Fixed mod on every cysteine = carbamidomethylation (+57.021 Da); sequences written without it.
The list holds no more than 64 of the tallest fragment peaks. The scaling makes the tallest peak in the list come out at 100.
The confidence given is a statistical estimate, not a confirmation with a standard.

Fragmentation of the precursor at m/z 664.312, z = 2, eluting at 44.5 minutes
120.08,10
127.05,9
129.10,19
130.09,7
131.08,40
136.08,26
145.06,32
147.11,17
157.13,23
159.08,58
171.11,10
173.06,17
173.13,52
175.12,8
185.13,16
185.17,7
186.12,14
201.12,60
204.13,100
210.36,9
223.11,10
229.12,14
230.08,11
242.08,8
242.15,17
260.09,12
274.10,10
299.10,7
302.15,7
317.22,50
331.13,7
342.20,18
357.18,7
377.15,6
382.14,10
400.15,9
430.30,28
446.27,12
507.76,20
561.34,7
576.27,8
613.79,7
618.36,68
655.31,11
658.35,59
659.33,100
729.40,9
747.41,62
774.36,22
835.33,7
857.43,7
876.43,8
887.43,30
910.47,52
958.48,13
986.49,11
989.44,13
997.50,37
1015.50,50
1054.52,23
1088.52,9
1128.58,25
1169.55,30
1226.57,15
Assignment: TGN[Deamidated]GSYEGMLLGK (0.99)
Share of listed intensity explained: 55%; Bond coverage: 12 of 12; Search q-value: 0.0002; Residues the ladder does not order: none
Ion assignments:
| m/z | ion |
|---|---|
| 127.05 | internal GS-18 |
| 129.10 | y1-18 |
| 130.09 | y1-17 |
| 131.08 | a2 |
| 136.08 | imm. Y |
| 145.06 | internal GS |
| 147.11 | y1 |
| 159.08 | b2 |
| 171.11 | internal LG |
| 173.06 | internal GN[Deamidated] |
| 186.12 | y2-18 |
| 204.13 | y2 |
| 230.08 | internal GN[Deamidated]G |
| 242.08 | internal N[Deamidated]GS-18 |
| 260.09 | internal N[Deamidated]GS |
| 274.10 | b3 |
| 302.15 | internal GML |
| 317.22 | y3 |
| 331.13 | b4 |
| 400.15 | b5-18 |
| 430.30 | y4 |
| 561.34 | y5 |
| 576.27 | y11-18^2 |
| 613.79 | y12^2 |
| 618.36 | y6 |
| 655.31 | precursor-18^2 |
| 729.40 | y7-18 |
| 747.41 | y7 |
| 910.47 | y8 |
| 997.50 | y9 |
| 1054.52 | y10 |
| 1169.55 | y11 |
| 1226.57 | y12 |

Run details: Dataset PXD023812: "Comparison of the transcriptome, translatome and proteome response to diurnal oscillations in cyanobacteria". Taxonomy: Synechocystis sp. PCC 6803 substr. GT-I. Conditions of this sample: strain: PCC 6803 substrain GT-I; material: cells; medium: BG-11; setting: turbidostat photobioreactor, artificial day-night light regime, 7% CO2. Protein cleavage by trypsin. The instrument in this experiment was Q Exactive HF; ions were fragmented by HCD.